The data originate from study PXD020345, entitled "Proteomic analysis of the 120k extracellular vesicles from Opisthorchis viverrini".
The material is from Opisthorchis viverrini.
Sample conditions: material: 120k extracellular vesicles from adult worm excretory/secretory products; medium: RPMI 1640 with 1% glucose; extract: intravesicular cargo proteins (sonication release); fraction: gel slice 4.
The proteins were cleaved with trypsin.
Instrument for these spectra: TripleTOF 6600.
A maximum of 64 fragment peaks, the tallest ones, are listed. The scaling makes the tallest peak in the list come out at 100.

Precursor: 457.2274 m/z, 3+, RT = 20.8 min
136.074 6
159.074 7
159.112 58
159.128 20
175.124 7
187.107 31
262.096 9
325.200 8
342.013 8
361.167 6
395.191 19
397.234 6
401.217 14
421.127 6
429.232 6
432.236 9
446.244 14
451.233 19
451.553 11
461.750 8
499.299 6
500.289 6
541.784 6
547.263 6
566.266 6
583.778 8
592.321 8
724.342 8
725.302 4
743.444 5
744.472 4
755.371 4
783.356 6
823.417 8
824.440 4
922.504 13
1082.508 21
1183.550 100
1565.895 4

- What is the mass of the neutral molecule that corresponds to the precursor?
  1368.660 Da, where the mass equals 3 times (m/z − 1.00728).

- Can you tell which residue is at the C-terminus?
  Arginine (R).

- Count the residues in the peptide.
  Number of residues: 11.

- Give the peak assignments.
  159.112 a2 | 175.124 y1 | 187.107 b2 | 395.191 y9^3 | 401.217 y3 | 451.233 parent-H2O^3 | 451.553 parent-NH3^3 | 461.750 y7^2 | 541.784 y8^2 | 547.263 b5 | 583.778 y9-NH3^2 | 724.342 y5 | 823.417 y6 | 922.504 y7 | 1082.508 y8 | 1183.550 y9

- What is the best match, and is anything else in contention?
  SVTC(cam)VVWHPER (prob. 99%)